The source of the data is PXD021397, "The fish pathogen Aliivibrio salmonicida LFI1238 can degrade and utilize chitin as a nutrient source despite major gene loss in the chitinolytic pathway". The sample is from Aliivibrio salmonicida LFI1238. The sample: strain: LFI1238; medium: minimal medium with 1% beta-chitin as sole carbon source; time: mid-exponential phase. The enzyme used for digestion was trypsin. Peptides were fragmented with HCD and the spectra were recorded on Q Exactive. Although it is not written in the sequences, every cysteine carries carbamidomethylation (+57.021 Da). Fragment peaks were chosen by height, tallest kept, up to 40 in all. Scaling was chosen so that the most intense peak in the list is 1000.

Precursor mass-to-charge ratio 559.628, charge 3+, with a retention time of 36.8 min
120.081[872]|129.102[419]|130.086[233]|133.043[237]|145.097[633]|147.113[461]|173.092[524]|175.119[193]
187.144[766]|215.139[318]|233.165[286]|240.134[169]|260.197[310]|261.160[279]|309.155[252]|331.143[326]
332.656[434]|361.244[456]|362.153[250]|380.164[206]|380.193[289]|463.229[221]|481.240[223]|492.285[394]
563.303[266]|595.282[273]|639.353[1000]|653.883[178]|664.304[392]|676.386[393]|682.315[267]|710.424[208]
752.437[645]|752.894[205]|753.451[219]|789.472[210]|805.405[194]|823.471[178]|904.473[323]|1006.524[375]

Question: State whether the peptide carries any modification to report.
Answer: The answer is no.

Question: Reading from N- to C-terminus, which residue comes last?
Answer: K (lysine).

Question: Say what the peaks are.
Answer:
* 147.113 = y1 +K
* 260.197 = y2 +I
* 361.244 = y3 +T
* 492.285 = y4 +M
* 639.353 = y5 +F
* 752.437 = y6 +I
* 823.471 = y7 +A
* 563.303 = y10++ +TNS
* 752.894 = y14++
* 173.092 = b2 +AT
* 481.240 = b5 +PPN
* 129.102 = y1-H2O
* 130.086 = y1-NH3
* 463.229 = b5-H2O
* 145.097 = a2
* 187.144 = TI-CO internal
* 215.139 = TI internal
* 233.165 = IF-CO internal
* 261.160 = IF internal
* 309.155 = PPN internal
* 362.153 = FMT-H2O internal
* 380.164 = FMT internal
* 380.193 = PPNA internal
* 595.282 = PPNATN internal
* 120.081 = immonium F

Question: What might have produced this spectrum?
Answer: ATPPNATNSAIFMTIK
Estimated probability: 99%
Other contenders: none

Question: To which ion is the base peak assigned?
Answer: m/z 639.353, ion y5, the last 5 residues (FMTIK), charge 1+.